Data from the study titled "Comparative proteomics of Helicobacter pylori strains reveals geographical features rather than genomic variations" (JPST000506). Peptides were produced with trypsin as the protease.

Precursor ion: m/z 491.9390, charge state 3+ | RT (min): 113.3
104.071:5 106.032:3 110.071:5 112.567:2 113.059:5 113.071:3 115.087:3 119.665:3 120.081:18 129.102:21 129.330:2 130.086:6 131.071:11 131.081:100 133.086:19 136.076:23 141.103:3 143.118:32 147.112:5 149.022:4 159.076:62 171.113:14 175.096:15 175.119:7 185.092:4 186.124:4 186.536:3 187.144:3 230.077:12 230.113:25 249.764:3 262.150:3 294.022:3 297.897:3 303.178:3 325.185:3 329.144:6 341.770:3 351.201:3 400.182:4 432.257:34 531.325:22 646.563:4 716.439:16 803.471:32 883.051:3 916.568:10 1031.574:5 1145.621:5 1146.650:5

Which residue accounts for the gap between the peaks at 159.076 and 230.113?
The match is alanine (A): gap 71.037, residue mass 71.037.

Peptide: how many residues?
14 residues in total.

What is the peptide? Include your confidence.
SAAVNDLSK[+57.0215]VGLSR
ID confidence: probable
Lower-ranked matches: none

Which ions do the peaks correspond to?
a2 (131.081), internal AV-CO (143.118), b2 (159.076), internal AV (171.113), y1 (175.119), internal ND (230.077), b3 (230.113), y2 (262.150), internal VND (329.144), internal AVND (400.182), y4 (432.257), y5 (531.325), y6 (716.439), y7 (803.471), y8 (916.568), y9 (1031.574), y10 (1145.621)

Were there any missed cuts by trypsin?
None were missed.

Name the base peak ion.
That's a2 at m/z 131.081, in other words the first 2 residues (SA), charge 1+, minus CO.

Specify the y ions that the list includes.
y1, y2, y4, y5, y6, y7, y8, y9 and y10.

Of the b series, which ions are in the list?
b2 and b3.